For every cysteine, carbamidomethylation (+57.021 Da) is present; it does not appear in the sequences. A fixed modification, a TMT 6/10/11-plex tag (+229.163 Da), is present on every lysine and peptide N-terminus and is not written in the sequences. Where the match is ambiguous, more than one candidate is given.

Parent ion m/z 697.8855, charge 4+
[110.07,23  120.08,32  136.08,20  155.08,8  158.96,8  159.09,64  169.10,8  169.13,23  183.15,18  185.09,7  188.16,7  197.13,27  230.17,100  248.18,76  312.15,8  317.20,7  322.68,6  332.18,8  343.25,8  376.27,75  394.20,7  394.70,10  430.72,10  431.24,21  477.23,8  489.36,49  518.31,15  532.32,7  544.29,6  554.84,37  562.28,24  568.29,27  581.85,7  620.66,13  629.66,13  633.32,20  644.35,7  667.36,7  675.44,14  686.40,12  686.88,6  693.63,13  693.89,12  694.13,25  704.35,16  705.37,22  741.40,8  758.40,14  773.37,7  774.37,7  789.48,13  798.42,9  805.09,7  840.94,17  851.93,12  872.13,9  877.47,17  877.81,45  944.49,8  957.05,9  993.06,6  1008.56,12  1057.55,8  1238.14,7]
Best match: SNMAATAAFNKDALLNWLK with a sodium ion in place of a proton (+21.982 Da); the site is not settled
Confidence: probable
Lower-ranked matches: none
Observed mass: 2787.513 Da
Peak assignments: 376.27 (y1); 489.36 (y2); 675.44 (y3); 789.48 (y4); 957.05 (y12^2); 317.20 (b1); 431.24 (b2); 562.28 (b3); 633.32 (b4); 704.35 (b5); 851.93 (b12^2); 1057.55 (b16^2); 693.63 (precursor-NH3^4); 120.08 (imm. F); 159.09 (imm. W); 230.17 (whole tag); 693.89 (precursor-NH3^4 13C); 694.13 (precursor-NH3^4 13C2)

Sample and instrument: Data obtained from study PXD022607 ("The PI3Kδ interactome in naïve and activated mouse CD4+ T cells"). The sample originates from Mus musculus. Recorded for this sample: material: CD4+ T cell blasts; extract: streptavidin affinity purification; mixed: p110δ-AviTag vs control pull-down, unstimulated vs TCR-stimulated. Proteins were subjected to digestion with trypsin. Fragment spectra were generated by HCD and measured on Q Exactive Plus.